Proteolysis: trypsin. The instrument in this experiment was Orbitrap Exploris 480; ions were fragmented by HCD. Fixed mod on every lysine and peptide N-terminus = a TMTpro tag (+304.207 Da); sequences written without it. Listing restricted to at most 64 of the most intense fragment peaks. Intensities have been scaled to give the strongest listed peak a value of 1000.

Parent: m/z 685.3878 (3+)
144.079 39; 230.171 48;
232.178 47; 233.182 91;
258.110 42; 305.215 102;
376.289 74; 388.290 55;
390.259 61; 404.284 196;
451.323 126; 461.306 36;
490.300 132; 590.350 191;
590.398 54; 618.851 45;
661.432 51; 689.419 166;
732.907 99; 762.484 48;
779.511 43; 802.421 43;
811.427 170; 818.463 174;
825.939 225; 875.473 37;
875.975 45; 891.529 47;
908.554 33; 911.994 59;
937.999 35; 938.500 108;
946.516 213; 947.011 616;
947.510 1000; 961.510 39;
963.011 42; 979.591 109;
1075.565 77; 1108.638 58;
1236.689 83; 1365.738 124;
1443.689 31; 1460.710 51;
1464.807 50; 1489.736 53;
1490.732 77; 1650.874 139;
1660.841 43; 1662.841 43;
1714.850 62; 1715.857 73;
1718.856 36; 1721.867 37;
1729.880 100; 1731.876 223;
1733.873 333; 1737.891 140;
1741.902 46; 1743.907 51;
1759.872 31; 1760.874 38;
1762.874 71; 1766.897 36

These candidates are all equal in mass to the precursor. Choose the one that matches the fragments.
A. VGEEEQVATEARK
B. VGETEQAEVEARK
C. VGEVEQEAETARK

Select C (VGEVEQEAETARK).

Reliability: 99%
Identified fragments: 451.32: y1; 779.51: y4; 390.26: y4++; 908.55: y5; 979.59: y6; 490.30: y6++; 1108.64: y7; 1236.69: y8; 618.85: y8++; 1365.74: y9; 1464.81: y10; 732.91: y10++; 1650.87: y12; 825.94: y12++; 404.28: b1; 461.31: b2; 590.35: b3; 689.42: b4; 818.46: b5; 946.52: b6; 1075.57: b7; 802.42: b12++; 590.40: y2-NH3; 661.43: y3-NH3; 762.48: y4-NH3; 891.53: y5-NH3; 376.29: a1; 305.22: whole tag